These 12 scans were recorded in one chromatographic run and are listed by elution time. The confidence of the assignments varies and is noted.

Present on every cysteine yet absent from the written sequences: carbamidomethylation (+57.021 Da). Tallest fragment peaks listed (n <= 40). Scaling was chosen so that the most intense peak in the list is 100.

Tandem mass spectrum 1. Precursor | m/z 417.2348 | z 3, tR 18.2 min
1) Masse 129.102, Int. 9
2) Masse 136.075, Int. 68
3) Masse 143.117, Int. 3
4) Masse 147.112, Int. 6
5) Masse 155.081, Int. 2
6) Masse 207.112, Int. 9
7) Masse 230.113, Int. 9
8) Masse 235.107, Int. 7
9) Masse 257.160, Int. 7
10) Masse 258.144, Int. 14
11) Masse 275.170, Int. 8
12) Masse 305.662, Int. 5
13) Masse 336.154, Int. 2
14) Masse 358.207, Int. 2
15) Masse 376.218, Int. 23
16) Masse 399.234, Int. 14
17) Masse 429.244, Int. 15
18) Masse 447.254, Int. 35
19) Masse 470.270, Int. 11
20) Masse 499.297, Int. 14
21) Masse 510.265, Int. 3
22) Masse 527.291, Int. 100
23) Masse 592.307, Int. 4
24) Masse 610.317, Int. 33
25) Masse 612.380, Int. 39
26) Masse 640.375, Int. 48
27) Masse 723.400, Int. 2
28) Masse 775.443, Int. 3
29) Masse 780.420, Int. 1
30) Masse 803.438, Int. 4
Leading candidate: SFGTIRIAEAGK (good, 90%)
What each peak is:
- y1, 147.112
- y3, 275.170
- b2, 235.107
- b7, 775.443
- y1-H2O, 129.102
- y3-H2O, 257.160
- y3-NH3, 258.144
- y10-H2O^2+, 499.297
- a2, 207.112

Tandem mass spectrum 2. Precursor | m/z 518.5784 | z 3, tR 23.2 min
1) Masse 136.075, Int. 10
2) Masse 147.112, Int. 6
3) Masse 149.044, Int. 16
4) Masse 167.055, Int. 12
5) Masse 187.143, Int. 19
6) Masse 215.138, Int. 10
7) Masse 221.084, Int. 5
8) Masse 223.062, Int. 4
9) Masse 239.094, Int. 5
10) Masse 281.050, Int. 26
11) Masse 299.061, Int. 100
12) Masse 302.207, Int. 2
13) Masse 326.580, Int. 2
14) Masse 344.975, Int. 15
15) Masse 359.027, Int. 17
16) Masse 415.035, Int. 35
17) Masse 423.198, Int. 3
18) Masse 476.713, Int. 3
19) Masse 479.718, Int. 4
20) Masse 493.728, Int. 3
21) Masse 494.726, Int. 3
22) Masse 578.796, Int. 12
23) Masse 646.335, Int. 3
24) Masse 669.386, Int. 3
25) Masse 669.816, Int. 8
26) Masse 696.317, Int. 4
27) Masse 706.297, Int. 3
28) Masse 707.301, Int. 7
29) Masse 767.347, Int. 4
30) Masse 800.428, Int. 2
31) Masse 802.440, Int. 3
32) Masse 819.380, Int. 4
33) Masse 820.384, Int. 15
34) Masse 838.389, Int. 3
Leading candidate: TNWADKAAYDEAAK (good, 90%)
What each peak is:
- y1, 147.112
- y6, 696.317
- y7, 767.347
- y8, 838.389
- y12^2+, 669.816
- y8-H2O, 820.384
- Y immonium, 136.075

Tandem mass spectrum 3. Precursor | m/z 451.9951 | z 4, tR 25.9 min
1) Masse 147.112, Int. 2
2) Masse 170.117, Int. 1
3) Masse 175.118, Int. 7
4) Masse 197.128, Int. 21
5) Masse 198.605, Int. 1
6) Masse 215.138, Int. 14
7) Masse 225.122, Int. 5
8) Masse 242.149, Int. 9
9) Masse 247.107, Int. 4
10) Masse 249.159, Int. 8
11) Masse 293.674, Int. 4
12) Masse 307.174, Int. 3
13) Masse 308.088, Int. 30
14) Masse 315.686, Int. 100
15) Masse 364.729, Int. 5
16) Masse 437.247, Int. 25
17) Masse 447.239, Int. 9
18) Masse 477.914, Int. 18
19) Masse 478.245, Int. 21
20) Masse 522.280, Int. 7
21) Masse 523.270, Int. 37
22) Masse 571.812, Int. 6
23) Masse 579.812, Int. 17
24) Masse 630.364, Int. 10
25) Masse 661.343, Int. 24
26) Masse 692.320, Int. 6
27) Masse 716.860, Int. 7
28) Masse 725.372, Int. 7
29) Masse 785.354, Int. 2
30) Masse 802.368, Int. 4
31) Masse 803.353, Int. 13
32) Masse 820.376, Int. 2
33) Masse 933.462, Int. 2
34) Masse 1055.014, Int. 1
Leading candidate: EIIQYIGDKDPTTRR (firm, 99%)
What each peak is:
- y1, 175.118
- y5, 630.364
- y5^2+, 315.686
- y7^2+, 437.247
- y9^2+, 523.270
- y10^2+, 579.812
- y11^2+, 661.343
- y12^2+, 725.372
- y5-NH3^2+, 307.174
- y12-NH3^2+, 716.860
- b2-H2O, 225.122
- a2, 215.138
- int(IQ), 242.149

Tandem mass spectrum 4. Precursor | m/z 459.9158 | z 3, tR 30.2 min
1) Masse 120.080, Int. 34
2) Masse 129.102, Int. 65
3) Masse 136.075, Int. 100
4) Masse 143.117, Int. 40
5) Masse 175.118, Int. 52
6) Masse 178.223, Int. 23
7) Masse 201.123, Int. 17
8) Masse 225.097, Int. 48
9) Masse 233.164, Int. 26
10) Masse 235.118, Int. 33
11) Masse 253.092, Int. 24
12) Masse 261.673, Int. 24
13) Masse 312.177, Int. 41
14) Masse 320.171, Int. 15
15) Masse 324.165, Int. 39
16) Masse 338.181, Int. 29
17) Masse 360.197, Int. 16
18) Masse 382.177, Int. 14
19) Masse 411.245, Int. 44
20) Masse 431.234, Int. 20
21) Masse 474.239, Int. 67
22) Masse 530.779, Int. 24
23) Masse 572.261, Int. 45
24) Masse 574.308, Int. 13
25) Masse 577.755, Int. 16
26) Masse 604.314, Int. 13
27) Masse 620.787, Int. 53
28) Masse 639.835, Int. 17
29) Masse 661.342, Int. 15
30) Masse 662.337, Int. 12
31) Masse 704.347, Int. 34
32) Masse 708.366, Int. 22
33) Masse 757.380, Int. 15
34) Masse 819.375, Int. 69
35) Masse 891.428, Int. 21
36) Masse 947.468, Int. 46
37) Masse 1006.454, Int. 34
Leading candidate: VAFIKDCLANAR (firm, 99%)
What each peak is:
- y1, 175.118
- y3, 360.197
- y4, 431.234
- y6, 704.347
- y7, 819.375
- y8, 947.468
- y8^2+, 474.239
- y9^2+, 530.779
- y10^2+, 604.314
- y11^2+, 639.835
- a2, 143.117
- F immonium, 120.080
Probable co-eluting peptide: ISHVINYDIPHDTESYVHR/5 at m/z 459.83, with b2 201.123, y2 312.177, b3 338.181, y3 411.245, y4 574.308, y5 661.342, y7 891.428, y8 1006.454

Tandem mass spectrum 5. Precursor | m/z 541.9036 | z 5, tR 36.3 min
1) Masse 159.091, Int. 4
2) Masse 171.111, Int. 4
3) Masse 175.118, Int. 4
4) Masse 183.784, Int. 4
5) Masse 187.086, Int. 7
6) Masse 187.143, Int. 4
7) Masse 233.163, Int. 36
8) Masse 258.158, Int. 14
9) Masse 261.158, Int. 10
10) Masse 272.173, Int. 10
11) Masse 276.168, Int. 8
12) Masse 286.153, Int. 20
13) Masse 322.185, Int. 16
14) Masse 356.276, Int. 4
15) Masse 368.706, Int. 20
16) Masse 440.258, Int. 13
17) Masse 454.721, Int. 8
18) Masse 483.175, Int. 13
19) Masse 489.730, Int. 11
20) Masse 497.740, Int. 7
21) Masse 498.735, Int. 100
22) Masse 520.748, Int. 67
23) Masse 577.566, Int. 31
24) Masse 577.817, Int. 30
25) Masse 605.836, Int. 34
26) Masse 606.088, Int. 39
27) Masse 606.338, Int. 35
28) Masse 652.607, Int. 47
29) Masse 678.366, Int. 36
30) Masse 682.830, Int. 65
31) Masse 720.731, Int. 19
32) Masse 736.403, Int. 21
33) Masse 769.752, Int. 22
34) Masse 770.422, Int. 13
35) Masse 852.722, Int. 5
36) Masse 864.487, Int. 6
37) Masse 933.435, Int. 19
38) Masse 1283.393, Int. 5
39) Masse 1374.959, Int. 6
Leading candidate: VWIFKGEVIGGRQEELKPQAPAPR (good, 90%)
What each peak is:
- y1, 175.118
- y2, 272.173
- y4, 440.258
- y7, 736.403
- y7^2+, 368.706
- y20^3+, 720.731
- y21^3+, 769.752
- b2, 286.153
- a2, 258.158
- W immonium, 159.091

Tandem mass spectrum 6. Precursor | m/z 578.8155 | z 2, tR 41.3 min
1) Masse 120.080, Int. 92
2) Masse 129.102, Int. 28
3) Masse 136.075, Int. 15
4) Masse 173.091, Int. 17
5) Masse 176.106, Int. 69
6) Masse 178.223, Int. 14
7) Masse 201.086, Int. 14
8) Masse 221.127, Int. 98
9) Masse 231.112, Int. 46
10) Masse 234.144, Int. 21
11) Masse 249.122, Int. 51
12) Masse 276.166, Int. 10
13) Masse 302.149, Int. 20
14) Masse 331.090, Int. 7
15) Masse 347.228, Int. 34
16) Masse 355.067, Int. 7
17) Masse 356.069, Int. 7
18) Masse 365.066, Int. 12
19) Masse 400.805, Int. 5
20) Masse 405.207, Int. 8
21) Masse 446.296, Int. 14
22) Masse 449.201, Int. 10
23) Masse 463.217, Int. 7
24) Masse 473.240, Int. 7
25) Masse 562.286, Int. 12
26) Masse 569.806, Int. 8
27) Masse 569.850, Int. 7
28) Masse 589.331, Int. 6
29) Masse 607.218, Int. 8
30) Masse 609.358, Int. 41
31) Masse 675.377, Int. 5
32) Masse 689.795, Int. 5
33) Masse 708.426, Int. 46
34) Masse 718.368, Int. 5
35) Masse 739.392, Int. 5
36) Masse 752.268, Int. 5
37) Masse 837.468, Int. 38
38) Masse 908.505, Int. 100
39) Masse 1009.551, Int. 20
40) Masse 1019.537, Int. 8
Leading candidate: FTAEVYVLSK (firm, 99%)
What each peak is:
- y2, 234.144
- y3, 347.228
- y4, 446.296
- y5, 609.358
- y6, 708.426
- y7, 837.468
- y8, 908.505
- y9, 1009.551
- b2, 249.122
- b4, 449.201
- y1-H2O, 129.102
- b2-H2O, 231.112
- b3-H2O, 302.149
- a2, 221.127
- precursor-H2O^2+, 569.806
- int(TA), 173.091
- int(AE), 201.086
- int(AEVY), 463.217
- F immonium, 120.080
- Y immonium, 136.075

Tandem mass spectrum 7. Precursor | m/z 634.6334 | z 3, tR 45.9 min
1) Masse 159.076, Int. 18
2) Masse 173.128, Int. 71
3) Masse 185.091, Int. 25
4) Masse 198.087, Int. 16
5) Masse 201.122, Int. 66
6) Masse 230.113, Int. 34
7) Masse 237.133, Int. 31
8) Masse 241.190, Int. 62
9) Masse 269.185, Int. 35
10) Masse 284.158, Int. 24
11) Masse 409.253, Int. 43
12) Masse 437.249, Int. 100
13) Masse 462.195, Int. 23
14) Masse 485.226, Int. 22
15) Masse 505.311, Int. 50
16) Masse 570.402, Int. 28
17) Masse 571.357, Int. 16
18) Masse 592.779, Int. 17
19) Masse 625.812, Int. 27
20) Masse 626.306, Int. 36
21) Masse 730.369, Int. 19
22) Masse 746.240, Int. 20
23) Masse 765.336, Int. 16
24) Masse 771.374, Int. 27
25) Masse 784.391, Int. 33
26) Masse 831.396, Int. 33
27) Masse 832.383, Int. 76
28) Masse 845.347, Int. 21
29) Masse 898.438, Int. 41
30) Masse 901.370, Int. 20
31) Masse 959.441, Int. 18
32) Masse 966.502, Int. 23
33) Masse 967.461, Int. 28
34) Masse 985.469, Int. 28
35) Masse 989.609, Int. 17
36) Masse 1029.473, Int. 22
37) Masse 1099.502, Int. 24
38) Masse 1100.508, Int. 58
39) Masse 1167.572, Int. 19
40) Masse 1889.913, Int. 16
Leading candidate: SAAMENVVAALCGASGEKH (good, 90%)
What each peak is:
- y8, 845.347
- y10, 1029.473
- y11, 1100.508
- y15^2+, 771.374
- b2, 159.076
- b3, 230.113
Probable co-eluting peptide: SIVHPSYNSNTLNNDIM(ox)LIKLK/4 at m/z 633.34, with b2 201.122, b4 437.249, b7 784.391, b8 898.438, b9 985.469

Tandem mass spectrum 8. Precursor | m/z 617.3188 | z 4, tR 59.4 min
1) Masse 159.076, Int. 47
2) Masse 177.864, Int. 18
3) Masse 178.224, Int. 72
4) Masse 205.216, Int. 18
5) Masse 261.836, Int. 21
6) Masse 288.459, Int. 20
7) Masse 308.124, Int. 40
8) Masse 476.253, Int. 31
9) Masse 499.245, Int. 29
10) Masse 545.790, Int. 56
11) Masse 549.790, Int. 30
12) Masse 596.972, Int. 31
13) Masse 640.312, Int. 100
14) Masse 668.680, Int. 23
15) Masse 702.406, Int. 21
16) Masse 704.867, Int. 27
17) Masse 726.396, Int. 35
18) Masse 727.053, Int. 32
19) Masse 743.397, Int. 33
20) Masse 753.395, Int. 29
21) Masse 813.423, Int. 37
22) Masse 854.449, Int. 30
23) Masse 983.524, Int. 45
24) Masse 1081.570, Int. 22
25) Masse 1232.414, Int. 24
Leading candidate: SAEPYLQQLHAFVGATLGEAAHR (good, 90%)
What each peak is:
- y6, 640.312
- y7, 753.395
- y8, 854.449
- y11, 1081.570
- y20^3+, 727.053
- b2, 159.076

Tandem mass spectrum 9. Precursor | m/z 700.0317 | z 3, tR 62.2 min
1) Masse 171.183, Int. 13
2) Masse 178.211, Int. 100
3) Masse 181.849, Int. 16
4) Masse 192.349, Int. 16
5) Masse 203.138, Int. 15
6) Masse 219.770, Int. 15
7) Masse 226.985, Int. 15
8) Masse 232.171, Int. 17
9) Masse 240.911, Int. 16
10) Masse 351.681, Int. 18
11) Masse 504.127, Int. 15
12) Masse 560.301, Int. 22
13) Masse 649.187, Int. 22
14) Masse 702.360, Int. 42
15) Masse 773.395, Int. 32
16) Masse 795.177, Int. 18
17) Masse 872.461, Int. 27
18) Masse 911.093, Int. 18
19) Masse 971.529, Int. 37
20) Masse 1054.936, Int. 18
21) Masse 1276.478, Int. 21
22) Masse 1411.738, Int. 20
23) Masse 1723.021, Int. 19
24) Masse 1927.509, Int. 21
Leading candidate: EGVQCLIGNGVVVAPDALMR (tentative, 60%)
What each peak is:
- y6, 702.360
- y6^2+, 351.681
- y7, 773.395
- y8, 872.461
- y9, 971.529

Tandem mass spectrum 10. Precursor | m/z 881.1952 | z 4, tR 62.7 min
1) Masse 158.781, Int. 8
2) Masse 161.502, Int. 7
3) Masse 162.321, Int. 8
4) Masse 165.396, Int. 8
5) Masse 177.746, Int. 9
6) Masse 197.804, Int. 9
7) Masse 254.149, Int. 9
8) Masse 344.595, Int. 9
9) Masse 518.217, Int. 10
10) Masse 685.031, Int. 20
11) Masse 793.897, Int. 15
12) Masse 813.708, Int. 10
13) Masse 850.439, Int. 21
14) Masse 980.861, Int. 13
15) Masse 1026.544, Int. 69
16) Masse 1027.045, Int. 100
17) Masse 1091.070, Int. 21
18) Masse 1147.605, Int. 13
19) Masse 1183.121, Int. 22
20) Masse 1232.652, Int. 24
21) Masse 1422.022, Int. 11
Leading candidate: EQWDDGNNVVAIEPGVVIGYDRNTYTNTLLR (tentative, 60%)
What each peak is:
- y13^2+, 793.897
- y14^2+, 850.439
- y18^2+, 1026.544
- y19^2+, 1091.070
- y20^2+, 1147.605
- y21^2+, 1183.121
- y22^2+, 1232.652
- int(PGV), 254.149
- y18^2+ M+1, 1027.045

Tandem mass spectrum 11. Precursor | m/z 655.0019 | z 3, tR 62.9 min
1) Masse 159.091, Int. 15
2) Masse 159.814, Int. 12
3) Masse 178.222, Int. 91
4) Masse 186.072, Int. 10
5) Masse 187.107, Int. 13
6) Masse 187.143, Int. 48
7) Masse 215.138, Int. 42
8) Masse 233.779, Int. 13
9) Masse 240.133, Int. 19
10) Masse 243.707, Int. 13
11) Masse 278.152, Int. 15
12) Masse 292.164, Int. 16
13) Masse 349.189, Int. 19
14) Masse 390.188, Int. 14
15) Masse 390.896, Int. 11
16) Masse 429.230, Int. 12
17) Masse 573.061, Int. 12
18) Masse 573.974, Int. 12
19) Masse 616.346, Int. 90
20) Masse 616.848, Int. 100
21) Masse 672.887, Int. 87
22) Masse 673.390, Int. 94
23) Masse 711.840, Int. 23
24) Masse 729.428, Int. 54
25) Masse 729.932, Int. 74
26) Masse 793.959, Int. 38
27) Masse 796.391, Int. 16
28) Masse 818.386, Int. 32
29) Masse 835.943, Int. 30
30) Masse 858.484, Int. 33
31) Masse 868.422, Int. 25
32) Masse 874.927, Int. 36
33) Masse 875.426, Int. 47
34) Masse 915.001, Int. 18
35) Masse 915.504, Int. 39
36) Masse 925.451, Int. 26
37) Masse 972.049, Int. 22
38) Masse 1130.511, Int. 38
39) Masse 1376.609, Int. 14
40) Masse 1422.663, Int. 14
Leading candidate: LTLDVYKDFGFSDIAMK (good, 90%)
What each peak is:
- y2, 278.152
- y3, 349.189
- y8, 868.422
- y10, 1130.511
- y14^2+, 818.386
- y15^2+, 874.927
- y16^2+, 925.451
- b2, 215.138
- a2, 187.143
- int(TLDV), 429.230
- y15^2+ M+1, 875.426

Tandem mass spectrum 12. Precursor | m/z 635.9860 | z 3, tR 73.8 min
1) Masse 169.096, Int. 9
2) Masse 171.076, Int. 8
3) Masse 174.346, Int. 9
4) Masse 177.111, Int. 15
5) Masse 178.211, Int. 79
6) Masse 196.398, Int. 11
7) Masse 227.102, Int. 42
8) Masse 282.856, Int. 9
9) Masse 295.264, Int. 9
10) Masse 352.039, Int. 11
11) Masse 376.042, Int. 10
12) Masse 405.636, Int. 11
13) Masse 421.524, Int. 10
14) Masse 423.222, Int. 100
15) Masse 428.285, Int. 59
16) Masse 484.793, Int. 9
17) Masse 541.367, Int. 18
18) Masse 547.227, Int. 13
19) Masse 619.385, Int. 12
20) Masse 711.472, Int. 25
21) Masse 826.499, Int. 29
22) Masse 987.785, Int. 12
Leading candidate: CTWVEQEFDGLIPALK (good, 90%)
What each peak is:
- y4, 428.285
- y5, 541.367
- y7, 711.472
- y8, 826.499
- b4, 547.227

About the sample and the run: Enzyme used for proteolysis: trypsin. The measurements used Orbitrap Fusion Lumos as the mass spectrometer and HCD for fragmentation.